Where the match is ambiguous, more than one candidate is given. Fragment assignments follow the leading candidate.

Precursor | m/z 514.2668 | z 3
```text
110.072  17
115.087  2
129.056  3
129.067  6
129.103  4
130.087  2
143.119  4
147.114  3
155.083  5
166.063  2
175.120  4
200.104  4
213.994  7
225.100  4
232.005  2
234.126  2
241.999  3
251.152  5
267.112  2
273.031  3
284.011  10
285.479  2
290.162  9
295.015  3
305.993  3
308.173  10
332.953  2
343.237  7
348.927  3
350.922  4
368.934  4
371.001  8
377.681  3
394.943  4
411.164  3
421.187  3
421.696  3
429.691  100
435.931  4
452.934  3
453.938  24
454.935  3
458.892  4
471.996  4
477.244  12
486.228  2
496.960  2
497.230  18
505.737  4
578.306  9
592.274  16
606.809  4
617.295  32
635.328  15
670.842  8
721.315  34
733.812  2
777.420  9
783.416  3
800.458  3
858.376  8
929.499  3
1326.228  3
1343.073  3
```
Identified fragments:
- y1+, 175.120
- y4+, 477.244
- y5+, 592.274
- y6+, 721.315
- y7+, 858.376
- y7++, 429.691
- y9-H2O++, 505.737
- internal IH, 251.152
- internal HE, 267.112
- internal GIH, 308.173
- H immonium, 110.072
First choice: (+43.01)-N(+0.98)LKLGIHEDSTNR
Estimated probability: 98%
Chemical formula: C63H105N21O24; Error: +9.4 ppm; Taxon: Homo sapiens; Neutral mass: 1539.779 Da; Residues whose order the peaks leave open: N1-I6, S10-N12

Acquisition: Sample species: Homo sapiens. The enzyme used for digestion was trypsin. Precursors were fragmented using HCD.